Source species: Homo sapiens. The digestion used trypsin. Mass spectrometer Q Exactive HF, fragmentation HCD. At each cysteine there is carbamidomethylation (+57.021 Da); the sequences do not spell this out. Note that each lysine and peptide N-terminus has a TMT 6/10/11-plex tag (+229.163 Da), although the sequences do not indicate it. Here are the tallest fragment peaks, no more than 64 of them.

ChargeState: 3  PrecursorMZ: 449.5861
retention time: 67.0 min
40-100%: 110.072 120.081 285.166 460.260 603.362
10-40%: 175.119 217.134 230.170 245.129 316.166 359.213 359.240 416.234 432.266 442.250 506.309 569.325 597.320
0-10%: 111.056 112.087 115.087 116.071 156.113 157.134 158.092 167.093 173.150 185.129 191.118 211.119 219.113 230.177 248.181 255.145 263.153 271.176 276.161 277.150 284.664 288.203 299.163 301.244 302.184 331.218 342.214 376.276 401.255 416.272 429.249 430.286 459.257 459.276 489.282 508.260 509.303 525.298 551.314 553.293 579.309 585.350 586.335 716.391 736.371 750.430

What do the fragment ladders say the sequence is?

Precursor m/z 449.5861 at 3+ works out to 1345.736 Da neutral mass.

y series, read from the C-terminus, starting from water plus a proton (19.018):
y1 175.119: +156.101 = R
y2 288.203: +113.084 = L/I
y3 359.240: +71.037 = A
y4 506.309: +147.069 = F
y5 603.362: +97.053 = P
y6 750.430: +147.068 = F
The whole peptide (MH+) lies 596.31 above the last y ion, matching an unresolved gap

b ions in order from the N-terminus, measured from a proton (1.007):
b1 359.213: +358.206 = E with the terminal +229.16
b2 460.260: +101.047 = T
b3 597.320: +137.060 = H

With a calculated mass of 1345.735 Da, ETHFPFAIR is the matched peptide. The steps do not tell L from I, so the letters chosen there are not shown by the ladders.

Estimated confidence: 99%
Fragment matches:
mz,ion
110.072,H immonium
112.087,R-NH3 immonium
120.081,F immonium
157.134,int AI-CO
158.092,y1-NH3
175.119,y1
185.129,int AI
191.118,int FA-CO
217.134,int FP-CO
219.113,int FA
230.170,intact tag
245.129,int FP
271.176,y2-NH3
288.203,y2
299.163,b3++
302.184,y5++
316.166,int PFA
331.218,a1
342.214,y3-NH3
359.213,b1
359.240,y3
429.249,int PFAI
432.266,a2
442.250,b2-H2O
460.260,b2
489.282,y4-NH3
506.309,y4
569.325,a3
579.309,b3-H2O
586.335,y5-NH3
597.320,b3
603.362,y5
750.430,y6